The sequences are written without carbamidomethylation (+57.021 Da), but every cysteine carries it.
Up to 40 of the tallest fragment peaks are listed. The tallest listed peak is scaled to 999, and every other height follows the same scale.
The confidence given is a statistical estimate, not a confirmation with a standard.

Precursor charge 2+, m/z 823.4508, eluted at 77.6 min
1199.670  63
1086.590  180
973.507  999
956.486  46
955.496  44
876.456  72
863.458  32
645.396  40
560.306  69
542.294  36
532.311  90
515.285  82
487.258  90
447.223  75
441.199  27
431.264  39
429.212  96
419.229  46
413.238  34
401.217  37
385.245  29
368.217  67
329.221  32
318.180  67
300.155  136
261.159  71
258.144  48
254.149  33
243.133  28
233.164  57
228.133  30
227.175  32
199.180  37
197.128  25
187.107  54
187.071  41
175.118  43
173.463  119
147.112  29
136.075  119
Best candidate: EGLFLLPPFGAEISR
Confidence: 99%
Mods: none; Theoretical neutral mass: 1644.8875 Da; Error: -0.3 ppm; Explained intensity: 75%; Cleavages seen: 7 of 14; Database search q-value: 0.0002; Precursor neutral mass: 1644.887 Da
Peak labels: 973.507 y9, 1086.590 y10, 300.155 b3, 429.212 b4-H2O, 487.258 y9^2, 532.311 a5, 447.223 b4, 876.456 y8, 261.159 internal LF, 560.306 b5, 318.180 internal GLF, 1199.670 y11, 233.164 internal LF-CO, 419.229 a4, 956.486 y9-NH3, 955.496 y9-H2O, 175.118 y1, 187.071 b2, 431.264 internal GLFL, 199.180 internal LL-CO, 542.294 b5-H2O, 227.175 internal LL, 243.133 internal EI

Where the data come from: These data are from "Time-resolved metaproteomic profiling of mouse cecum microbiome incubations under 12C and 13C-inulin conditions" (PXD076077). Proteolysis: trypsin. MS/MS on Orbitrap Fusion, fragmentation by HCD.